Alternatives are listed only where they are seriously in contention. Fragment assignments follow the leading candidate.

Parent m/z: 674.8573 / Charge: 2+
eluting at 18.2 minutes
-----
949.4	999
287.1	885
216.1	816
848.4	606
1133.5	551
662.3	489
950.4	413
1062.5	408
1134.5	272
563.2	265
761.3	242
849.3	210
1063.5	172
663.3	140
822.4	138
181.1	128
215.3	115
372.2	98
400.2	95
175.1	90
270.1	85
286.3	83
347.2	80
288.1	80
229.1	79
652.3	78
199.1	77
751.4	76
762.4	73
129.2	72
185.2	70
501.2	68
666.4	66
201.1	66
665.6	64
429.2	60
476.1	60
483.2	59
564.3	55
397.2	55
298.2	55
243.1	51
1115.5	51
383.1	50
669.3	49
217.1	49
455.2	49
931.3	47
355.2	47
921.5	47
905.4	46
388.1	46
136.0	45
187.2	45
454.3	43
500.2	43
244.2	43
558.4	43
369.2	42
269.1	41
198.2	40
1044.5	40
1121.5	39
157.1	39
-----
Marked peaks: 175.1 -> y1 +R, 347.2 -> y3 +TA, 476.1 -> y4 +E, 563.2 -> y5 +S, 662.3 -> y6 +V, 761.3 -> y7 +V, 848.4 -> y8 +S, 949.4 -> y9 +T, 1062.5 -> y10 +L, 1133.5 -> y11 +A, 216.1 -> b2 +SQ, 287.1 -> b3 +A, 400.2 -> b4 +L, 501.2 -> b5 +T, 157.1 -> y1-H2O, 229.1 -> y2-NH3, 1044.5 -> y10-H2O, 1115.5 -> y11-H2O, 198.2 -> b2-H2O, 199.1 -> b2-NH3, 269.1 -> b3-H2O, 270.1 -> b3-NH3, 383.1 -> b4-NH3, 483.2 -> b5-H2O, 669.3 -> b7-H2O, 372.2 -> a4, 564.3 -> y5 isotope, 663.3 -> y6 isotope, 762.4 -> y7 isotope, 849.3 -> y8 isotope, 950.4 -> y9 isotope, 1063.5 -> y10 isotope, 1134.5 -> y11 isotope
First choice: SQALTSVVSETAR (99%)
Mods: none; Matched intensity: 80%; Bond coverage: 10 of 12; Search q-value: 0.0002; Residues the ladder does not order: S1-Q2, T11-A12

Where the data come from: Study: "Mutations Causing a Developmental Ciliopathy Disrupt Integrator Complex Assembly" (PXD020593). The study's record names Drosophila melanogaster and Homo sapiens. Peptides were generated by digestion with trypsin. Mass spectrometer: Orbitrap Fusion. Low-resolution MS/MS; allow 0.5 m/z on fragment masses.